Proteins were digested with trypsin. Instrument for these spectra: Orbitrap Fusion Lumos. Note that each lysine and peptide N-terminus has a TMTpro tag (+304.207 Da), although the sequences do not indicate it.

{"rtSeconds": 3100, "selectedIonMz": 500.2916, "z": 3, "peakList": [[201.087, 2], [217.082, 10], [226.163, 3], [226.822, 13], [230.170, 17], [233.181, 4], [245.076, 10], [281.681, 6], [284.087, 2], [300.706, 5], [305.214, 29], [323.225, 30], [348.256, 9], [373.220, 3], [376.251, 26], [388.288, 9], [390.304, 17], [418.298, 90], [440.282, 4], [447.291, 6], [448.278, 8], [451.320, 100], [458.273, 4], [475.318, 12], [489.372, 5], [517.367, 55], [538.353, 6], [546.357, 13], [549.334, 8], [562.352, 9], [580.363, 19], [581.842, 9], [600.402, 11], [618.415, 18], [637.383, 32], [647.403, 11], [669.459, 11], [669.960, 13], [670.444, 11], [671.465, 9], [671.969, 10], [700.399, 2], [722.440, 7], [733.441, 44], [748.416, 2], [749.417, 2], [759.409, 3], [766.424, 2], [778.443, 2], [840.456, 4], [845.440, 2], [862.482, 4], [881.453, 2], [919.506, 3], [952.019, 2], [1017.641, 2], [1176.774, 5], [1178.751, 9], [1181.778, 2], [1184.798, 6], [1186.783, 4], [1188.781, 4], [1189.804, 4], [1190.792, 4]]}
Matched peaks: y1 (451.320), b1 (418.298), b2 (517.367), b4 (733.441), y3 (637.383), whole tag (305.214), y2 (580.363), b3 (618.415), a1 (390.304), b3-H2O (600.402), int TD (217.082), int DE (245.076), y2-H2O (562.352), y2-H2O 2+ (281.681), a2 (489.372), b5 (862.482), b6 (919.506), y1 2+ (226.163), y4-H2O (748.416), y4 (766.424), y5 (881.453)
First choice: LVTDEGEK (secure)
Error: -0.4 ppm | Matched intensity: 59% | Backbone bonds with an ion: 7 of 7 | Order taken from the database: none